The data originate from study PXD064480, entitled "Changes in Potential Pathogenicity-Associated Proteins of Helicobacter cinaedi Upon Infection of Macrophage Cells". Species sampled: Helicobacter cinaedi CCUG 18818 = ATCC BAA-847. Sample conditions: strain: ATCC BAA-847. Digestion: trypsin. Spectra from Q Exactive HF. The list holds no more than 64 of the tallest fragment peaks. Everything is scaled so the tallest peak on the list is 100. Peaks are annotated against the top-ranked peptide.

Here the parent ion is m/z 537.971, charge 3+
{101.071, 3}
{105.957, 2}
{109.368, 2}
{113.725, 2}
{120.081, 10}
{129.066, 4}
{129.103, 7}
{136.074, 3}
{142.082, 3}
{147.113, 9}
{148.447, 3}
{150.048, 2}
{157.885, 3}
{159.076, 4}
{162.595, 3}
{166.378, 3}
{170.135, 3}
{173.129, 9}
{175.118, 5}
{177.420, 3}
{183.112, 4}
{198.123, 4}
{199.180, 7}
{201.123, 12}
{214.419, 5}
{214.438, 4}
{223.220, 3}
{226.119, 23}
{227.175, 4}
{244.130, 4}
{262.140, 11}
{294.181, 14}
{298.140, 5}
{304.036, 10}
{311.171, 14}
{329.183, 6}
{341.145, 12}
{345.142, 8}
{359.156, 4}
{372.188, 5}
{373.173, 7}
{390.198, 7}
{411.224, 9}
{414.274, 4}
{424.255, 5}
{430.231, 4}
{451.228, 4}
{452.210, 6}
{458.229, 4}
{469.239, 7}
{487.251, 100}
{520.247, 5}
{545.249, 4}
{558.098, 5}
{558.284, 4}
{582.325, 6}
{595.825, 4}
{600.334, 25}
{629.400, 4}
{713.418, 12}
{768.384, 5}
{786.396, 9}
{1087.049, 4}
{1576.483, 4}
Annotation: 101.071 a2, 129.066 b2, 129.103 y1-H2O, 147.113 y1, 159.076 internal SA, 173.129 internal IS-CO, 183.112 internal IS-H2O, 198.123 internal PQ-CO, 199.180 internal II-CO, 201.123 internal IS, 226.119 internal PQ, 227.175 internal II, 244.130 y4^2, 262.140 y2, 311.171 b4-H2O, 329.183 b4, 341.145 internal PQD, 345.142 internal SAAD, 372.188 y3-H2O, 373.173 y3-NH3, 390.198 y3, 424.255 b5-H2O, 469.239 y4-H2O, 487.251 y4, 582.325 b7-H2O, 600.334 b7, 713.418 y6, 768.384 b9-H2O, 786.396 b9
Match: AGISISAADIIIPQDK
Certainty: 99%
Modified residues: none | Monoisotopic mass: 1610.8879 Da | Explained intensity: 68% | Species: Helicobacter cinaedi | Precursor neutral mass: 1610.891 Da